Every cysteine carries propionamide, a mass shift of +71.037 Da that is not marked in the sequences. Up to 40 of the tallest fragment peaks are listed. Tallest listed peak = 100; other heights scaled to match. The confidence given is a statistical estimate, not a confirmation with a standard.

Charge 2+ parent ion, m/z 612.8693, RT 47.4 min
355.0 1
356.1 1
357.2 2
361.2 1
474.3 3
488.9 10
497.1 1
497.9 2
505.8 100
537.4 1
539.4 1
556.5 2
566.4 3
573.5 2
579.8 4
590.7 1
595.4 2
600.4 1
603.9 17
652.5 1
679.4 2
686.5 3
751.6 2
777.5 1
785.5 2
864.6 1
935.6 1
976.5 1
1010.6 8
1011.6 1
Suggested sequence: LTPQVLVIADR (99%)
Modified residues: none | Chemical formula: C55H97N15O16 | Calculated monoisotopic mass: 1223.7238 Da | Cleavages seen: 6 of 10 | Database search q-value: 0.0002 | Precursor neutral mass: 1223.724 Da | Order not shown by the fragments: L1-T2, P3-Q4, A9-R11
Fragment matches: y_4 (474.3); y_5 +V (573.5); y_6 +L (686.5); y_7 +V (785.5); y_9 +PQ (1010.6); y_9++ (505.8); b_5 (539.4); b_6 +L (652.5); b_7 +V (751.6); b_8 +I (864.6); precursor-H2O++ (603.9); y_9 isotope (1011.6)

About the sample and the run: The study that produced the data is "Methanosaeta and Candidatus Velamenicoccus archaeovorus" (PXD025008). Experimental condition: run type: fraction series; organism: Methanosaeta and Candidatus Velamenicoccus archaeovorus (enrichment culture); material: cells; medium: methanogenic medium with limonene as carbon source; extract: 10 000 S pellet (10kS cells); fraction: gel slice 04. The enzyme used for digestion was trypsin. Instrument = LTQ Orbitrap Velos; fragmentation = CID. MS2 resolution: low (0.5 m/z tolerance).